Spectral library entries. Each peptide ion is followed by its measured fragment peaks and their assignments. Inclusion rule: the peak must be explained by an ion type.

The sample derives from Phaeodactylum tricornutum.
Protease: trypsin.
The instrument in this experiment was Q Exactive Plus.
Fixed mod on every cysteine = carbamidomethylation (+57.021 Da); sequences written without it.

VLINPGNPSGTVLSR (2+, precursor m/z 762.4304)
```
[158.092,5.7] y1-NH3;
[175.118,47.5] y1;
[185.164,45.0] a2;
[213.159,74.4] b2;
[258.143,9.6] int GTV;
[269.123,26.8] int NPG;
[326.241,12.8] b3;
[542.790,33.8] y11(2+);
[816.454,77.6] y8;
[930.491,13.6] y9;
[987.506,13.6] y10;
[1084.569,100.0] y11;
[1198.614,25.2] y12;
[1311.686,10.1] y13
```
Est. probability: 98%